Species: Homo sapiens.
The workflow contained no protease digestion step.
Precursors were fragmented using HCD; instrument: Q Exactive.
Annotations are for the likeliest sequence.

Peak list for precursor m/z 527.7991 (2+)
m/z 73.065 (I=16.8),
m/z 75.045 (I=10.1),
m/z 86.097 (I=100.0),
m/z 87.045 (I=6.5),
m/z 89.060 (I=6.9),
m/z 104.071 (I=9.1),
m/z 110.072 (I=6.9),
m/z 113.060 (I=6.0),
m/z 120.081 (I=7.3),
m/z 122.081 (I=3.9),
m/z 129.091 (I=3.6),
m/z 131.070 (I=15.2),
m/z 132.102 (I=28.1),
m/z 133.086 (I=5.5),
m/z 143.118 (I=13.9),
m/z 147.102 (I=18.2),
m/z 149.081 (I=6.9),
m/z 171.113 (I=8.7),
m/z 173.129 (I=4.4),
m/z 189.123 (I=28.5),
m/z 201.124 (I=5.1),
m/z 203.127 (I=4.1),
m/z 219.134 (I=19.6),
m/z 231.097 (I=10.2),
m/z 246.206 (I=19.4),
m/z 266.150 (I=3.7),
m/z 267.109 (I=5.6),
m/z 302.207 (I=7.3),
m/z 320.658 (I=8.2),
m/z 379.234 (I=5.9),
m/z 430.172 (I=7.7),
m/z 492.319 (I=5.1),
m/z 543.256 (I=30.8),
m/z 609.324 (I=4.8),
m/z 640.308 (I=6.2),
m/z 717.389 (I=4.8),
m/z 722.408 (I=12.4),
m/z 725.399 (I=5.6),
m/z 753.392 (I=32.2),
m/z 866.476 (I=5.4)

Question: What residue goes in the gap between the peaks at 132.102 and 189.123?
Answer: Measured gap 57.021 versus residue mass 57.021: a match to glycine (G).

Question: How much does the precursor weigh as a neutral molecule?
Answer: From (m/z − 1.00728) × 2 we get 1053.584 Da.

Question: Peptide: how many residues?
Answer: The peptide has 9 residues.

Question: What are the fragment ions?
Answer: imm. L/I 86.10; imm. H 110.07; y_1 132.10; y_2-H2O 171.11; y_2 189.12; b_2 267.11; y_3 302.21; b_5^2+ 320.66; b_3 430.17; b_4 543.26; b_5 640.31; a_6 725.40; b_6 753.39; b_7 866.48

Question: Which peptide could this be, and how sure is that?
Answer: HEYLPILGL (99%)